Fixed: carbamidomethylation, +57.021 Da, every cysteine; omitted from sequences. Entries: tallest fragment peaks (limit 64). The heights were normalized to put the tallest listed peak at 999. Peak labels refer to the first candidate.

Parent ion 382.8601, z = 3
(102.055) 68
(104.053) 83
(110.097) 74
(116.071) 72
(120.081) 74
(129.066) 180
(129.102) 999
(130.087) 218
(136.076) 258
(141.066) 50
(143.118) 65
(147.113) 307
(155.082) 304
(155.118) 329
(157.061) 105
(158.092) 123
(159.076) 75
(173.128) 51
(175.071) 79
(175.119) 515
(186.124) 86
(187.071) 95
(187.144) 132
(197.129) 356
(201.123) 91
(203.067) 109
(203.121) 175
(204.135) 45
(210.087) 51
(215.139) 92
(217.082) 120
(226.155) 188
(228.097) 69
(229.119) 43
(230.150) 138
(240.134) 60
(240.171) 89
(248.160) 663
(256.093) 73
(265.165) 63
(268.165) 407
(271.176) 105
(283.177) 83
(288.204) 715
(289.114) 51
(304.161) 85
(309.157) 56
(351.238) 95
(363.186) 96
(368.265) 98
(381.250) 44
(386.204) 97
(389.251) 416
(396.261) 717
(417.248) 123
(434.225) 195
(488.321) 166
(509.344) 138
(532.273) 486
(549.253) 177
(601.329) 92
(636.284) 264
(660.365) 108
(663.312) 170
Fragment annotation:
  175.119 y(1)
  304.161 y(2)
  417.248 y(3)
  532.273 y(4)
  660.365 y(5)
  158.092 y(1)-NH3
  386.204 y(6)-H2O++
  102.055 a(1)
  215.139 a(2)
Sequence: EIDEKDIER
Confidence: 0.90
Intensity explained: 14%
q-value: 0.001
Protein: Cell division protein FtsA (ftsA, A0A0B7GTF3)
Location: 103-111
Measured neutral mass: 1145.558 Da
Order taken from the database: E1-E4
Probably mixed in: KPGILSDADTK (3+, m/z 382.21): y(1) 147.113, b(2) 226.155, y(2) 248.160, b(3) 283.177, y(3) 363.186, b(4) 396.261, y(4) 434.225, b(5) 509.344, y(5) 549.253, y(6) 636.284

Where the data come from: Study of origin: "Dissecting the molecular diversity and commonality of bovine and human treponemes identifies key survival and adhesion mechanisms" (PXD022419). Conditions of this sample: material: cell pellet. The enzyme used for digestion was trypsin. Instrument of acquisition: Q Exactive.